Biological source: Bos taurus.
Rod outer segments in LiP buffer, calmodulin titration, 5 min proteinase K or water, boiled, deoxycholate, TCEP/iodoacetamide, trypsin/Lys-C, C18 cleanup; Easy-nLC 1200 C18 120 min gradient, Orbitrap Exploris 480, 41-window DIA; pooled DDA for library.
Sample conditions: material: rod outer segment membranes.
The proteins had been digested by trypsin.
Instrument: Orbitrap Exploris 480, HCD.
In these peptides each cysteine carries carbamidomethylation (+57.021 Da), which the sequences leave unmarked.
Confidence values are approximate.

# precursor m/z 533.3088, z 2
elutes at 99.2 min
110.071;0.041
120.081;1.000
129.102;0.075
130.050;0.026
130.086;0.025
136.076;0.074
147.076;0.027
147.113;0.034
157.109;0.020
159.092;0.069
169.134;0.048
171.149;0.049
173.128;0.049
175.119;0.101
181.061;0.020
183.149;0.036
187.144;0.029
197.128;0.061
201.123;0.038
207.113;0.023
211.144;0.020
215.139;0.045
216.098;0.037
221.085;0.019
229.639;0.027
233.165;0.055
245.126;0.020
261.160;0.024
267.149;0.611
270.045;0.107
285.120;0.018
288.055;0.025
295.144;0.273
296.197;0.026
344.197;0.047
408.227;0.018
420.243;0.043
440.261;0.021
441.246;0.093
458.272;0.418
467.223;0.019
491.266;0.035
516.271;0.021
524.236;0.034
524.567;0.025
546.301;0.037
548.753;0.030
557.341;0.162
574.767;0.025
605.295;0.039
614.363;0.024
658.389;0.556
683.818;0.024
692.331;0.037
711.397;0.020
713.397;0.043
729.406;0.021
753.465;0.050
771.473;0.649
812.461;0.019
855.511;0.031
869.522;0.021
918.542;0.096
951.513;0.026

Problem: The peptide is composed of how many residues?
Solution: Peptide length = 9 residues.

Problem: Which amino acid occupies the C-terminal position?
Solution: That is arginine (R).

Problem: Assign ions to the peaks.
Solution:
* 175.119 = y1+
* 458.272 = y4+
* 229.639 = y4++
* 557.341 = y5+
* 658.389 = y6+
* 771.473 = y7+
* 918.542 = y8+
* 295.144 = b2+
* 408.227 = b3+
* 157.109 = y1-H2O+
* 245.126 = y2-NH3+
* 344.197 = y3-NH3+
* 440.261 = y4-H2O+
* 441.246 = y4-NH3+
* 753.465 = y7-H2O+
* 491.266 = b4-H2O+
* 267.149 = a2+
* 169.134 = int. VP-CO
* 173.128 = int. TV-CO
* 187.144 = int. LT-CO
* 197.128 = int. VP
* 201.123 = int. TV
* 215.139 = int. LT
* 233.165 = int. FL-CO
* 261.160 = int. FL
* 296.197 = int. VPV
* 120.081 = imm(F)

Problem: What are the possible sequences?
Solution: FFLTVPVSR (firm, 99%)

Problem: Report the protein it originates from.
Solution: Retinol-binding protein 3 (RBP3, P12661), residues 276 to 284.

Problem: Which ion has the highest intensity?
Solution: The identity of the m/z 120.081 peak is imm(F): the immonium ion of phenylalanine.

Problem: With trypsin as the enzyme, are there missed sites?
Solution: None.

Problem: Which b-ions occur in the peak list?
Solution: b2 and b3.